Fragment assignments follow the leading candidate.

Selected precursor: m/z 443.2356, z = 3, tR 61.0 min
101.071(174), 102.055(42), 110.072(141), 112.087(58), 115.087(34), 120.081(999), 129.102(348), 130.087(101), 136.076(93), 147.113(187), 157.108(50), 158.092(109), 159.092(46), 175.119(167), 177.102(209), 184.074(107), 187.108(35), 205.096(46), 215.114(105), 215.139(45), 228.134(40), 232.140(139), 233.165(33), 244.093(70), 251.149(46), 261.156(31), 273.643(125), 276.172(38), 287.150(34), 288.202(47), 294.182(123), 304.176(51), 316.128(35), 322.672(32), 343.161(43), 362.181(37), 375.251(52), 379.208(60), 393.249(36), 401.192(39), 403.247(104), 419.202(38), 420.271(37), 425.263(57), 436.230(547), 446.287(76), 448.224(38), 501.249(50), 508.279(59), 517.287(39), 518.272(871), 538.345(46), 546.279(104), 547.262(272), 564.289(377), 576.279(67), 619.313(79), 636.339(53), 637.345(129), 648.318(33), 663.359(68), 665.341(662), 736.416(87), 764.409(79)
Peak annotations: y1 (175.119), y2 (232.140), y3 (379.208), y4 (436.230), y5 (564.289), y6 (663.359), b2 (304.176), b3 (403.247), b4 (518.272), b5 (665.341), b6 (764.409), y1-H2O (157.108), y1-NH3 (158.092), y2-NH3 (215.114), y3-NH3 (362.181), y4-NH3 (419.202), y5-NH3 (547.262), b2-NH3 (287.150), b4-NH3 (501.249), b5-NH3 (648.318), a3 (375.251), a5 (637.345), a6 (736.416), int GF-CO (177.102), int GF (205.096), int VQ (228.134), imm. Q (101.071), imm. R-NH3 (112.087), imm. F (120.081)
Leading candidate: RFVN[+0.9840]FVQGFGR
Confidence: 99%
Also possible: -
Calculated mass: 1326.6833 Da
Backbone bonds with an ion: 9 of 10
Protein match: RH08962p (RpS30, Q7JYY0)
Taxon: Drosophila melanogaster
Precursor neutral mass: 1326.685 Da
Order not fixed by the main ion series: R1-F2

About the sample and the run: The sample was obtained from Drosophila melanogaster. The peptides result from digestion with trypsin. The instrument was Q Exactive, and the fragmentation method was HCD.